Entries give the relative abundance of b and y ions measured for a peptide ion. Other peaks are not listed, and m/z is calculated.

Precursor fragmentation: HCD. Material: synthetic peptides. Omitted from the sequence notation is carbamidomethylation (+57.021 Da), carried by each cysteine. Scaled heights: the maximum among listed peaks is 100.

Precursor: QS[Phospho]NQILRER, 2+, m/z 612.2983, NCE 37
175.1190 100 y1
304.1616 25 y2
343.7190 6 y5^2
407.7483 8 y6^2
460.2627 8 y3
464.7698 33 y7^2
573.3467 14 y4
686.4308 8 y5
814.4894 6 y6
928.5323 5 y7

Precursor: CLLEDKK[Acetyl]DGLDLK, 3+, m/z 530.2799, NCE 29
147.1128 15 y1
260.1969 50 y2
274.1220 32 b2
375.2238 5 y3
387.2061 10 b3
415.7346 2 y7^2
479.7820 7 y8^2
516.2487 2 b4
522.7551 2 b8^2
537.2955 19 y9^2
545.3293 11 y5
601.8168 24 y10^2
658.3588 100 y11^2
660.3563 14 y6
665.3214 5 b11^2
714.9009 13 y12^2
759.3705 2 b6
830.4618 8 y7
958.5568 2 y8
1073.5837 4 y9

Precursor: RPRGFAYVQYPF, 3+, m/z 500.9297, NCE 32
166.0863 3 y1
263.1390 51 y2
343.1983 2 b6^2
424.7299 13 b7^2
426.2024 2 y3
474.2641 18 b8^2
538.2934 100 b9^2
619.8251 17 b10^2
668.3515 2 b11^2
848.4526 2 b7
947.5210 5 b8
1075.5796 5 b9

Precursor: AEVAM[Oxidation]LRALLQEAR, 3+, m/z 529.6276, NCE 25
175.1190 1 y1
201.0870 33 b2
246.1561 3 y2
300.1554 5 b3
375.1987 2 y3
478.7854 2 y8^2
503.2572 5 y4
535.3275 5 y9^2
608.8452 10 y10^2
616.3413 4 y5
644.3637 53 y11^2
693.8979 100 y12^2
758.4193 7 y13^2

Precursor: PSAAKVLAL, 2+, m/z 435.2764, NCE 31
132.1019 100 y1
185.0921 88 b2
203.1390 91 y2
256.1292 38 b3
327.1663 59 b4
334.2105 18 b7^2
369.7291 13 b8^2
455.2613 43 b5
543.3865 30 y5
554.3297 46 b6
614.4236 28 y6
667.4138 32 b7
685.4607 38 y7
738.4509 27 b8
772.4927 75 y8

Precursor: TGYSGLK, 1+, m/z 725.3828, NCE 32
147.1128 17 y1
159.0764 2 b2
260.1969 28 y2
317.2183 74 y3
322.1397 15 b3
404.2504 100 y4
409.1718 9 b4
466.1932 42 b5
567.3137 40 y5
579.2773 56 b6
624.3351 16 y6

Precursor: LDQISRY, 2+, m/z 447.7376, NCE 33
182.0812 9 y1
229.1183 22 b2
333.6821 1 y5^2
338.1823 9 y2
357.1768 13 b3
425.2143 71 y3
538.2984 60 y4
666.3569 88 y5
713.3940 1 b6
781.3839 100 y6

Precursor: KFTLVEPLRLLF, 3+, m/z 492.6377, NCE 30
166.0863 31 y1
276.1707 5 b2
279.1703 4 y2
377.2183 3 b3
379.7498 38 y6^2
490.3024 38 b4
542.8293 5 b9^2
548.3555 8 y4
589.3708 36 b5
599.3713 7 b10^2
655.9134 6 b11^2
661.4396 13 y5
718.4134 8 b6
758.4923 100 y6
887.5349 9 y7

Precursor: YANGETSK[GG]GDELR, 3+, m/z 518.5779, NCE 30
175.1190 22 y1
235.1077 38 b2
288.2030 22 y2
349.1506 4 b3
416.2196 19 y6^2
417.2456 12 y3
459.7356 13 y7^2
510.2594 23 y8^2
532.2725 15 y4
574.7808 7 y9^2
589.2940 100 y5
603.2914 35 y10^2
660.3129 34 y11^2
695.8315 24 y12^2
831.4319 19 y6
918.4639 23 y7
1019.5116 25 y8
1205.5757 4 y10